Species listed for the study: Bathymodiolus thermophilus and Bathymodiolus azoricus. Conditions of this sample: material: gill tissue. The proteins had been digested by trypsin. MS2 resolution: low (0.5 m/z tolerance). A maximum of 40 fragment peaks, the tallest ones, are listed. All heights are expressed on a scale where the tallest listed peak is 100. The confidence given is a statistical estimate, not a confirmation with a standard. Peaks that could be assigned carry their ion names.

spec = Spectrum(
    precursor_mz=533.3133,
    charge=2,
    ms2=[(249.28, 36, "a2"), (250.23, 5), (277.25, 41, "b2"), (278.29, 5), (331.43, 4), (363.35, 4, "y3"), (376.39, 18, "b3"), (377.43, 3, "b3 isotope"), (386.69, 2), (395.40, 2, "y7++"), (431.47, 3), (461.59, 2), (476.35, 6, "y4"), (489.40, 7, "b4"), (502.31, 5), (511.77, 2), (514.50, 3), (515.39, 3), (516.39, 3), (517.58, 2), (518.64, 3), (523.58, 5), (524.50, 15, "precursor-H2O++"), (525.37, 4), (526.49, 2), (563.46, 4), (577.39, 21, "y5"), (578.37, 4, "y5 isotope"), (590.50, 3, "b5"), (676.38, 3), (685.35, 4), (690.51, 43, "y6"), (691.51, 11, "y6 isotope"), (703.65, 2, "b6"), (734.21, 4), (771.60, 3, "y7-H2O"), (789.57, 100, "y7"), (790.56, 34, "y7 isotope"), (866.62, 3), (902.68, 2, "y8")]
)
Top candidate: YLVLTLTDK
Reliability: 99%
Cleavages seen: 6 of 8
Neutral mass: 1064.612 Da
Residues whose order the peaks leave open: T7-K9